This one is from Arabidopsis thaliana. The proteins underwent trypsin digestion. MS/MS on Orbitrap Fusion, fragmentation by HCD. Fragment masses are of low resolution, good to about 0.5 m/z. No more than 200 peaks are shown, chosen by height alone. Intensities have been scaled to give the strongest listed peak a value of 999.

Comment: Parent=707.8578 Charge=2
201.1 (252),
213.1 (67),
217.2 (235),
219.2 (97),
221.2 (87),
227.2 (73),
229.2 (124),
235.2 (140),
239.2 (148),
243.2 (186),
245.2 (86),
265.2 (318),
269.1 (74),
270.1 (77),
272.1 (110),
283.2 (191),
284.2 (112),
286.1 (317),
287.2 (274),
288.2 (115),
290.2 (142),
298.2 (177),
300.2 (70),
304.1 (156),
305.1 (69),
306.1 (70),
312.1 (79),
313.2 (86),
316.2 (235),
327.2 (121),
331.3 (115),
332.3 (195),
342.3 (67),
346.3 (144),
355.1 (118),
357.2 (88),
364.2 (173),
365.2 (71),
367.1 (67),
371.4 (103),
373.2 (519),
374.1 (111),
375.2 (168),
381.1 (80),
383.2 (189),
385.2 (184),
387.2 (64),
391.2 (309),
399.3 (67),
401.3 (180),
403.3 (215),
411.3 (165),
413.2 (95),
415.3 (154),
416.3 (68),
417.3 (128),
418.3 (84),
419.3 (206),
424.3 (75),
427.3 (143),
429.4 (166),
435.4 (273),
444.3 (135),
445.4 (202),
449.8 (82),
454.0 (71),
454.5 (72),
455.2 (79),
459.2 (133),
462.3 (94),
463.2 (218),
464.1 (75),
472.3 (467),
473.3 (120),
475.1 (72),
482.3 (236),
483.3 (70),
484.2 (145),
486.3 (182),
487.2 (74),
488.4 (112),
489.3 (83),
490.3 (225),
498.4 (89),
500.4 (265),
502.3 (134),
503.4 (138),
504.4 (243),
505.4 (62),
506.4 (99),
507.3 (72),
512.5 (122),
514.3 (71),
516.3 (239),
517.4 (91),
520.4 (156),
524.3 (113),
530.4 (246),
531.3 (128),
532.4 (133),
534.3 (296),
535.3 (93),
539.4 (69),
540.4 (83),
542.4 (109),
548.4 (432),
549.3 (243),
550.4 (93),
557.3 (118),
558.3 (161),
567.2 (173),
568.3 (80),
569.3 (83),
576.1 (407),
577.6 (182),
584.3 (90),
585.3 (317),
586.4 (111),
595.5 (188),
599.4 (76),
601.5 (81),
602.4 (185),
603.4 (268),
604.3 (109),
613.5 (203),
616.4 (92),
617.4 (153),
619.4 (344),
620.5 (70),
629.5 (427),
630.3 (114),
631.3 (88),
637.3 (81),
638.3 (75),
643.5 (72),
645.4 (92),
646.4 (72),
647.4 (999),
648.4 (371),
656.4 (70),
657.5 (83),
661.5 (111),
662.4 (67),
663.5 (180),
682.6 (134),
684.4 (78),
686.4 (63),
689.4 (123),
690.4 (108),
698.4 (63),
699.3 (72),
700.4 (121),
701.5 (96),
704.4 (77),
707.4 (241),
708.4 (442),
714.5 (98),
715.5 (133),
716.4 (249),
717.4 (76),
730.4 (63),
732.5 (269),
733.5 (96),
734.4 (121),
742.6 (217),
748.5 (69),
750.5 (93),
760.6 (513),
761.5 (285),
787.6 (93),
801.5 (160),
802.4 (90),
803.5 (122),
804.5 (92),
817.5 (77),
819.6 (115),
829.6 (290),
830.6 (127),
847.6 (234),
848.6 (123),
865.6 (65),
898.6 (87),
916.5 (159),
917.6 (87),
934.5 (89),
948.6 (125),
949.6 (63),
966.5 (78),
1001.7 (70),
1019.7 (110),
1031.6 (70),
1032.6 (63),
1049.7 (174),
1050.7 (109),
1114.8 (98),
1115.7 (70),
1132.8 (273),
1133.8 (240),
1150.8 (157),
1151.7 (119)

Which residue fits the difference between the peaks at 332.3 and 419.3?
Taking the difference yields 87.0, in agreement with serine (S), residue mass 87.0.

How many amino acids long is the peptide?
Number of residues: 13.

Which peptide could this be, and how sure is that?
LAFSEVLSSDTVF, 99%

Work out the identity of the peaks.
265.2 = y2 | 332.3 = b3 | 419.3 = b4 | 548.4 = b5 | 647.4 = b6 | 760.6 = b7 | 847.6 = b8 | 934.5 = b9 | 1049.7 = b10 | 1150.8 = b11 | 401.3 = b4-H2O | 530.4 = b5-H2O | 629.5 = b6-H2O | 916.5 = b9-H2O | 1031.6 = b10-H2O | 630.3 = b6-H2O iso1 | 648.4 = b6 iso1 | 761.5 = b7 iso1 | 848.6 = b8 iso1 | 917.6 = b9-H2O iso1 | 1050.7 = b10 iso1 | 1151.7 = b11 iso1

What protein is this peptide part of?
Protein HIGH CHLOROPHYLL FLUORESCENCE PHENOTYPE 244, chloroplastic (HCF244, O65502), residues 333 to 345 (other genes whose proteins hold it: 1).